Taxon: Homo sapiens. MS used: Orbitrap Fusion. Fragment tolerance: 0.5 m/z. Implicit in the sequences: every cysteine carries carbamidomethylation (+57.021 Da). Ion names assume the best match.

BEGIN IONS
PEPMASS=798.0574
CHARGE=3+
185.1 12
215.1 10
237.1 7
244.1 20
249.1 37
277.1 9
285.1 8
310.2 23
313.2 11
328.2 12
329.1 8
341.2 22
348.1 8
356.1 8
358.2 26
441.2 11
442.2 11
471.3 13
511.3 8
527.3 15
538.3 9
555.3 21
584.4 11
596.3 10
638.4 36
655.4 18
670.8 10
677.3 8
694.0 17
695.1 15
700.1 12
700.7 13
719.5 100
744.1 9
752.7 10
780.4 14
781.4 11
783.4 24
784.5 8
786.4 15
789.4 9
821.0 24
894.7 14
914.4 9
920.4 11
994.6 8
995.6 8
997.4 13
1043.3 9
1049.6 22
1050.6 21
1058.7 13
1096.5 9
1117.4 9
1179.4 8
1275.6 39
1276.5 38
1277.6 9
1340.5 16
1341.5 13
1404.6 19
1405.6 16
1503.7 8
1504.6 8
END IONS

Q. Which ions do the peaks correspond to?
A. y1 +R[+10.0083] at 185.1, y2 +Q at 313.2, y4 +TL at 527.3, y5 +Q at 655.4, y5++ at 328.2, y6 +Q at 783.4, y7 +H at 920.4, y10 +PEE at 1275.6, y10++ at 638.4, y11 +E at 1404.6, y12 +V at 1503.7, y12++ at 752.7, y13++ +H at 821.0, y14++ +F at 894.7, y16++ +EA at 994.6, y17++ +Q at 1058.7, b2 +YL at 277.1, b9 at 1117.4, a2 at 249.1, y11-H2O++ or b17+++ at 694.0, y8 or y17-H2O++ at 1049.6, y6 M+1 at 784.5, y10 M+1 at 1276.5, y11 M+1 at 1405.6, y12 M+1 at 1504.6

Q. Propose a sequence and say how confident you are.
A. YLQEAFHVEPEEHQQTLQR[+10.0083]
Certainty: 99%

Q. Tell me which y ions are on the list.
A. y1, y2, y4, y5, y6, y7, y10, y11, y12, y13, y14, y16 and y17.

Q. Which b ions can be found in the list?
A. b2 and b9.

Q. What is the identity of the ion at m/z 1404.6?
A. The identity of the m/z 1404.6 peak is y11: the last 11 residues (EPEEHQQTLQR), charge 1+.